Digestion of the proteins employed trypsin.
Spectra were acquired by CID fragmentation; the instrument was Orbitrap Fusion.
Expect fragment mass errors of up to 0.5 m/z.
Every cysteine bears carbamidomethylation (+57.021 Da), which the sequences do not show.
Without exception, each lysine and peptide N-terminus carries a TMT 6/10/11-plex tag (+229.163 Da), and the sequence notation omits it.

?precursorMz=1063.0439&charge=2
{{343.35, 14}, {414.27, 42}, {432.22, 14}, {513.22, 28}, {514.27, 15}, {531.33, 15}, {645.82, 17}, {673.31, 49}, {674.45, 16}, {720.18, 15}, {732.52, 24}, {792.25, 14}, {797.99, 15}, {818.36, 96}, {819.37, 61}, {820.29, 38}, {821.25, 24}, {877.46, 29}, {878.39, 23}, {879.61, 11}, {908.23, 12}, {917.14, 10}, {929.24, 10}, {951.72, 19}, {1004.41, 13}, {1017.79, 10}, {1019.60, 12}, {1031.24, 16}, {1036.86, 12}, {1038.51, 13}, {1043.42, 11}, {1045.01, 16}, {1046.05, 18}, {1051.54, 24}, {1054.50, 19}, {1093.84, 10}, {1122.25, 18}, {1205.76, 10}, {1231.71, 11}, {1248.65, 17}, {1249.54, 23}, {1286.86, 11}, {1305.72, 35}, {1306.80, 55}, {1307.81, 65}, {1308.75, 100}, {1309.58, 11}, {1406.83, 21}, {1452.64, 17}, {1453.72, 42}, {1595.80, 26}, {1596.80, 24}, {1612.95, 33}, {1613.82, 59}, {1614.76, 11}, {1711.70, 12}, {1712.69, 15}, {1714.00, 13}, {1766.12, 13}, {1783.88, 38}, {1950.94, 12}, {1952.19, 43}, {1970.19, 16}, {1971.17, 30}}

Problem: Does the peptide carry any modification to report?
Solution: Modifications to report: none.

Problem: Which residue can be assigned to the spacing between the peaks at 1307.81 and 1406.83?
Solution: The difference is 99.02, which corresponds to valine (V), residue mass 99.07.

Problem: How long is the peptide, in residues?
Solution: The peptide has 18 residues.

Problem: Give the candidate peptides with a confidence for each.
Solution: LAVCFGPFADVGMVAADR
P(correct): 0.99

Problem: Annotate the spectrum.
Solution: y(4) at 432.22, y(5) at 531.33, y(8) at 818.36, y(10) at 1004.41, y(12) at 1248.65, y(13) at 1305.72, y(14) at 1452.64, y(15) at 1612.95, y(16) at 1711.70, b(1) at 343.35, b(2) at 414.27, b(4) at 673.31, b(6) at 877.46, b(10) at 1307.81, b(11) at 1406.83, b(17) at 1950.94, b(3) or y(5)-H2O at 513.22, b(4) M+1 at 674.45, y(8) M+1 at 819.37, y(16) M+1 at 1712.69

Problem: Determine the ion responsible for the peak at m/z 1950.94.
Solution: The signal at m/z 1950.94 corresponds to b(17), namely the first 17 residues (LAVCFGPFADVGMVAAD), charge 1+.

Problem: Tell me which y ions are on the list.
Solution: y4, y5, y8, y10, y12, y13, y14, y15 and y16.

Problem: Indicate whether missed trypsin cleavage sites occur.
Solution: None were missed.